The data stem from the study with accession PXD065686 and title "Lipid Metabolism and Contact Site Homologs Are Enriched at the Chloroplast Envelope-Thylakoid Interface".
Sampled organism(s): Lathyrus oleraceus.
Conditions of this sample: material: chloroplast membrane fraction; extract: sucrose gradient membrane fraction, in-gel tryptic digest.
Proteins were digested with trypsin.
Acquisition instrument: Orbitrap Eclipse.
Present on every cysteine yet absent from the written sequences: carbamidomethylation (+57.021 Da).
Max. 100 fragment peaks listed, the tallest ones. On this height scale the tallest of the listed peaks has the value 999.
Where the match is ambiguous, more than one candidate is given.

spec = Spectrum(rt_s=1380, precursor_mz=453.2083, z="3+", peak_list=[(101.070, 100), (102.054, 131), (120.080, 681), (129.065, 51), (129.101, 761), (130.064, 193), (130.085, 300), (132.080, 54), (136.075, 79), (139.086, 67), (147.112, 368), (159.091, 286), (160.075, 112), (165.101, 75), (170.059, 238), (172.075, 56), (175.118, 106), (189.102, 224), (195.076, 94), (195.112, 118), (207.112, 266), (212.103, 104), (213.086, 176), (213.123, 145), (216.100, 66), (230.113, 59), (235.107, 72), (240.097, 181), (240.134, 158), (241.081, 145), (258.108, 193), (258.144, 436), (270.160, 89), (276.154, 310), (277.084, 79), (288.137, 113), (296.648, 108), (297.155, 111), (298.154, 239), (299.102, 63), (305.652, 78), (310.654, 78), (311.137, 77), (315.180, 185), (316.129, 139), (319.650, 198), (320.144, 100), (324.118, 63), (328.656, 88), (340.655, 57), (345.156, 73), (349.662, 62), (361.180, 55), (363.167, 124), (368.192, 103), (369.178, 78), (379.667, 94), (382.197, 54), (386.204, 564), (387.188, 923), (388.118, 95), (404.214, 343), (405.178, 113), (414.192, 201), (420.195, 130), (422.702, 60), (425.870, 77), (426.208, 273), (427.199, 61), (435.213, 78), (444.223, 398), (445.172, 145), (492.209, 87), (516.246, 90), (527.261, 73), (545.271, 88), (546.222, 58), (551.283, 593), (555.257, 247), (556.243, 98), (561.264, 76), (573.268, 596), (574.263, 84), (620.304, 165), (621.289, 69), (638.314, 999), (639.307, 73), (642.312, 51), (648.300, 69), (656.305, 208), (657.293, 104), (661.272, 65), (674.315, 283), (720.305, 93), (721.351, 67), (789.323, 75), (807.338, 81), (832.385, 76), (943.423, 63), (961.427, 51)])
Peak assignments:
m/z 147.112: y1 +K
m/z 276.154: y2 +E
m/z 404.214: y3 +Q
m/z 551.283: y4 +F
m/z 638.314: y5 +S
m/z 315.180: b2 +KW
m/z 444.223: b3 +E
m/z 573.268: b4 +E
m/z 720.305: b5 +M[Oxidation]
m/z 807.338: b6 +S
m/z 129.101: y1-H2O
m/z 130.085: y1-NH3
m/z 258.144: y2-H2O
m/z 386.204: y3-H2O
m/z 387.188: y3-NH3
m/z 620.304: y5-H2O
m/z 621.289: y5-NH3
m/z 310.654: y5-H2O^2+
m/z 721.351: y6-CH4SO
m/z 298.154: b2-NH3
m/z 426.208: b3-H2O
m/z 427.199: b3-NH3
m/z 555.257: b4-H2O
m/z 556.243: b4-NH3
m/z 656.305: b5-CH4SO
m/z 789.323: b6-H2O
m/z 545.271: a4
m/z 207.112: int SF-CO
m/z 230.113: int QE-CO
m/z 235.107: int SF
m/z 240.097: int QE-H2O
m/z 258.108: int QE
m/z 277.084: int EM[Oxidation]
m/z 288.137: int WE-CO
m/z 316.129: int WE
m/z 345.156: int SFQ-H2O
m/z 363.167: int SFQ
m/z 405.178: int FQE
m/z 445.172: int WEE
m/z 492.209: int SFQE
m/z 101.070: Imm-Q
m/z 102.054: Imm-E
m/z 120.080: Imm-F
m/z 159.091: Imm-W
Peptide candidates: {"KWEEM[Oxidation]SFQEK": 0.99}
Mods: oxidation on M5
Share of listed intensity explained: 67%
Cleavages seen: 8 of 9
From protein: Transmembrane protein (KIW84_042992, A0A9D4XG29)
Position in protein: 117-126
Protein's organism: Pisum sativum
Residues the ladder does not order: K1-W2